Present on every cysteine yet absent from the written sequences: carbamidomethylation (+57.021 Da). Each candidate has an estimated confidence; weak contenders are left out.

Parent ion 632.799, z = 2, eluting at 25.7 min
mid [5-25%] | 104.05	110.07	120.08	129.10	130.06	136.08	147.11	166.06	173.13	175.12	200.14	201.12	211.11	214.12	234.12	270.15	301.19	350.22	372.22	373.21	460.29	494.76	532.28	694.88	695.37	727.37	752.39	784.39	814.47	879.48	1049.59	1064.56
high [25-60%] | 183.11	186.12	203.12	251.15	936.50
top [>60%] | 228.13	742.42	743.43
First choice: MVNAALEEEMK
Probability: 60%
Also possible: none of these 40%
Measured neutral mass: 1263.583 Da
Ion assignments: y1 at 147.11; y1-H2O at 129.10; a2 at 203.12; imm M at 104.05
Probably mixed in: INVNGGAM[Oxidation]AIGHPLGATGAR, 3+, precursor 631.66. Ions: y1 at 175.12; b2 at 228.13; y6 at 532.28; y8 at 742.42; y9 at 879.48; y10 at 936.50; y11 at 1049.59

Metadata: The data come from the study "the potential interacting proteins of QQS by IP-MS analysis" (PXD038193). Sample origin: Arabidopsis thaliana. Enzyme used for proteolysis: trypsin. MS2 spectra: HCD, acquired on LTQ.